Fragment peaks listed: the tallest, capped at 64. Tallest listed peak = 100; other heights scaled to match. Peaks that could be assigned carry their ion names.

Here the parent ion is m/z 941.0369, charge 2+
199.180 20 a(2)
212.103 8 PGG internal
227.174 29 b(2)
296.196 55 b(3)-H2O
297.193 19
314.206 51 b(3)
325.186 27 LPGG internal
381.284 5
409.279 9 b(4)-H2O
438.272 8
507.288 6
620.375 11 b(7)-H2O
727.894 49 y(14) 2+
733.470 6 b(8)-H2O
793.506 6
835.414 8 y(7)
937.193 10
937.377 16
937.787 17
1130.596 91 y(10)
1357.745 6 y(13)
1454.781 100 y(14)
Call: LLSLPGGLPVVC[Carbamidomethyl]VGSVWK (90%)
Mods: carbamidomethylation on C12
Molecular formula: C88H145N21O22S
Error: -0.1 ppm
Bond coverage: 6 of 17
Measured neutral mass: 1880.059 Da
Stretches of unproven order: G6-L8, P9-V11, C12-K18

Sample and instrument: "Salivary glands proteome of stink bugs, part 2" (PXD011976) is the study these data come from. Taxon: Nezara viridula. Salivary gland proteomes of two phytophagous stink bugs, the invasive brown marmorated stink bug and the native southern green stink bug, were characterised by LC-MS/MS to compare salivary protein functions relevant to plant-insect interactions. This part of the dataset holds the southern green stink bug sample. Experimental condition: material: salivary glands; sex and stage: mature female; extract: soluble protein extract, trypsin digest. Digestion enzyme: trypsin. Instrument: Q Exactive Plus.